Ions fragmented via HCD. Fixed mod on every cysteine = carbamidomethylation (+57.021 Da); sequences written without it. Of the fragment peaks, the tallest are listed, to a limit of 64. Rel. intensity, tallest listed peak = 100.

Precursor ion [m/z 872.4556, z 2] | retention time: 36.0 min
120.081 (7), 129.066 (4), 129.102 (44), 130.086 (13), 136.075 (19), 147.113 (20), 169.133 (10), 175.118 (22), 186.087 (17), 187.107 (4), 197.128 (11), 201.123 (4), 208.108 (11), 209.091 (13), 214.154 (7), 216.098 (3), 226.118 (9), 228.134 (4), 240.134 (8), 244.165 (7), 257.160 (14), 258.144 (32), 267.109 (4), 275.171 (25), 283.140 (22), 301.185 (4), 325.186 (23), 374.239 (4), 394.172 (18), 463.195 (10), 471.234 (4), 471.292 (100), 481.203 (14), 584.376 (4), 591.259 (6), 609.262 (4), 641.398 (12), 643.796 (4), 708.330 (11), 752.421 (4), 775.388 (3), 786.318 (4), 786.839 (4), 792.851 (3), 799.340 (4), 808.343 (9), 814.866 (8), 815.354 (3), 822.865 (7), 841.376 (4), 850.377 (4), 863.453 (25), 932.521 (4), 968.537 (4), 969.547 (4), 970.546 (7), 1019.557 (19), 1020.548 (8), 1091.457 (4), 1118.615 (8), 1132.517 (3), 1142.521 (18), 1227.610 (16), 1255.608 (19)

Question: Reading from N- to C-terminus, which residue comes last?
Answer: K, that is, lysine.

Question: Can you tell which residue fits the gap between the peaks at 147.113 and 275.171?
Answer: Between the peaks lies a gap of 128.058, matching glutamine (Q), for which the residue mass is 128.059.

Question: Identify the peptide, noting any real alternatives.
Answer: QPGQSQVSYQGLPVQK, probability 99%

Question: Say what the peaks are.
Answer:
147.113 y1
275.171 y2
374.239 y3
471.292 y4
584.376 y5
641.398 y6
932.521 y8
1019.557 y9
1118.615 y10
226.118 b2
283.140 b3
129.102 y1-H2O
130.086 y1-NH3
257.160 y2-H2O
258.144 y2-NH3
208.108 b2-H2O
209.091 b2-NH3
394.172 b4-NH3
481.203 b5-NH3
609.262 b6-NH3
708.330 b7-NH3
1142.521 b11-H2O
1255.608 b12-H2O
863.453 precursor-H2O^2
169.133 internal PV-CO
186.087 internal GQ
187.107 internal VS
197.128 internal PV
216.098 internal QS
228.134 internal QV
325.186 internal PVQ
136.075 immonium Y

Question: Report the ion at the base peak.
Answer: The identity of the m/z 471.292 peak is y4: the last 4 residues (PVQK), charge 1+.

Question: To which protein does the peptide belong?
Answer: Latent-transforming growth factor beta-binding protein 1 (LTBP1, Q14766), residues 515 to 530.

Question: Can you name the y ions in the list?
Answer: y1, y2, y3, y4, y5, y6, y8, y9 and y10.

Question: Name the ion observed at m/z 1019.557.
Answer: m/z 1019.557 is labelled y9, which refers to the last 9 residues (SYQGLPVQK), charge 1+.